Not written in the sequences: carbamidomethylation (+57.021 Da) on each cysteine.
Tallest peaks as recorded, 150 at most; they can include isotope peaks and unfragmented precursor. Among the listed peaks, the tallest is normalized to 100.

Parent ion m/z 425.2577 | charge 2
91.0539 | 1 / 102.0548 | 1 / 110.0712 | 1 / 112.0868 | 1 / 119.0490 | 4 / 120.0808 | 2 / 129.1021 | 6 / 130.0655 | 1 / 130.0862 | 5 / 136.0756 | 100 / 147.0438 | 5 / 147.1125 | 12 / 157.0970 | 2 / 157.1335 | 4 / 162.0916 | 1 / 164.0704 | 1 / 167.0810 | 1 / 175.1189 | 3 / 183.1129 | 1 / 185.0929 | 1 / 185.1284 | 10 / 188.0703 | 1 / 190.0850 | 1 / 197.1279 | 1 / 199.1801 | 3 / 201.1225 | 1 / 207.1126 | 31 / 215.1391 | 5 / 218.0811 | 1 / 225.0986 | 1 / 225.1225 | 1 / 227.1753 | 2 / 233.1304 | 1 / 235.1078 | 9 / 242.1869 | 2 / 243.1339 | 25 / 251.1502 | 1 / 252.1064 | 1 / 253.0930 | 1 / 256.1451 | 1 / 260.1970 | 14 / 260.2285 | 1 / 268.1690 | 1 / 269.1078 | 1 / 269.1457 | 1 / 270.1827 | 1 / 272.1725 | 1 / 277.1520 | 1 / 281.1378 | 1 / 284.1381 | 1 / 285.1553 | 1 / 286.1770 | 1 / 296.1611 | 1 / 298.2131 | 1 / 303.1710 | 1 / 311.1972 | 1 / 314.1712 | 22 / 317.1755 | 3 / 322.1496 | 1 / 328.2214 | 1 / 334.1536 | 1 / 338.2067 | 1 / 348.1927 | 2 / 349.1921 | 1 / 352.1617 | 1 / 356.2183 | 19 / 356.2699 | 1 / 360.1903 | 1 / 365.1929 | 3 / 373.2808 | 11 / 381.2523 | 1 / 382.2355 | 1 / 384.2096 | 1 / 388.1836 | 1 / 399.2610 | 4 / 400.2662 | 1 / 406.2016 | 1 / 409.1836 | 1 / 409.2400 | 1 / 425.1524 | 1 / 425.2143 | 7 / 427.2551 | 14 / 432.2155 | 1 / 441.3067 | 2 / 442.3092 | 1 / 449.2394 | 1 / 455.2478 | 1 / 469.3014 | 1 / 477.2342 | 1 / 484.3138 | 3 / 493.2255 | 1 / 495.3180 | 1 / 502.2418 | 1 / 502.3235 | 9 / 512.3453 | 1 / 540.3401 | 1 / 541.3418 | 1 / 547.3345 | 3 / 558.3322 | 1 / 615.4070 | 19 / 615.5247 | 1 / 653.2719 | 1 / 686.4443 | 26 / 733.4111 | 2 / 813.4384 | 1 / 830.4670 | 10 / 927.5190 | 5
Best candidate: YALELIK, 99%
Modified residues: none
Precursor error: +0.1 ppm
Intensity explained: 80%
Cleavages seen: 6 of 6
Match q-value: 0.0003
Explained peaks: 147.1125 -> y1 | 260.1970 -> y2 | 373.2808 -> y3 | 502.3235 -> y4 | 615.4070 -> y5 | 686.4443 -> y6 | 235.1078 -> b2 | 348.1927 -> b3 | 477.2342 -> b4 | 129.1021 -> y1-18 | 130.0862 -> y1-17 | 242.1869 -> y2-18 | 484.3138 -> y4-18 | 207.1126 -> a2 | 449.2394 -> a4 | 157.1335 -> AL-28 internal | 185.1284 -> AL internal | 199.1801 -> LI-28 internal | 215.1391 -> LE-28 internal | 225.1225 -> LE-18 internal | 227.1753 -> LI internal | 243.1339 -> LE internal | 296.1611 -> ALE-18 internal | 314.1712 -> ALE internal | 338.2067 -> LEL-18 internal | 356.2183 -> LEL internal | 427.2551 -> ALEL internal | 469.3014 -> LELI internal | 102.0548 -> E immonium | 136.0756 -> Y immonium

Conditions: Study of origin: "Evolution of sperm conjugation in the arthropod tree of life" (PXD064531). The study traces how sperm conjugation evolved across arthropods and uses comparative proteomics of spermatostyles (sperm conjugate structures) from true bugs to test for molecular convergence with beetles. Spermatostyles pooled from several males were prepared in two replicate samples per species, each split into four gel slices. Conditions of this sample: organism: Cuerna striata; material: spermatostyles (pooled from several males); extract: SDS-PAGE gel slice, in-gel tryptic digest; fraction: gel slice 2. Digested with trypsin. The mass spectrometer used for acquisition was Orbitrap Fusion Lumos.